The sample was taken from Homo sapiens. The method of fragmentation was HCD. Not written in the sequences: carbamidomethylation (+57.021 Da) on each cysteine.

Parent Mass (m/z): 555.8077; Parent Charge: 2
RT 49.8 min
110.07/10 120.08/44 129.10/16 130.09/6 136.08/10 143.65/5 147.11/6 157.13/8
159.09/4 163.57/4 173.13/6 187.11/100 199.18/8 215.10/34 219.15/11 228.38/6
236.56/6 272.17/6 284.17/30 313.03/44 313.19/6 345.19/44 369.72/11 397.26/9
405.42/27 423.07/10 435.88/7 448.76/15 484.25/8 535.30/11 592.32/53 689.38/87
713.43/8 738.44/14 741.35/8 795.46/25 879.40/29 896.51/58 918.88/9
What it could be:
* DVTGPMLLHK	99%
Calculated mass: 1109.5903 Da | Explained intensity: 41% | Cleavages seen: 6 of 9 | Protein: Tigger transposable element-derived protein 3 (TIGD3, Q6B0B8) | Position in protein: 96-105 | Residues the ladder does not order: D1-V2, P5-L7
Fragment assignments:
110.07/10 [immonium H] 120.08/44 [none] 129.10/16 [y(1)-H2O] 130.09/6 [y(1)-NH3] 136.08/10 [none] 143.65/5 [none] 147.11/6 [y(1)] 157.13/8 [none]
159.09/4 [none] 163.57/4 [none] 173.13/6 [none] 187.11/100 [a(2)] 199.18/8 [none] 215.10/34 [b(2)] 219.15/11 [none] 228.38/6 [none]
236.56/6 [none] 272.17/6 [none] 284.17/30 [y(2)] 313.03/44 [none] 313.19/6 [none] 345.19/44 [none] 369.72/11 [y(6)++] 397.26/9 [y(3)]
405.42/27 [none] 423.07/10 [none] 435.88/7 [none] 448.76/15 [y(8)++] 484.25/8 [none] 535.30/11 [none] 592.32/53 [none] 689.38/87 [none]
713.43/8 [none] 738.44/14 [y(6)] 741.35/8 [none] 795.46/25 [y(7)] 879.40/29 [none] 896.51/58 [y(8)] 918.88/9 [none]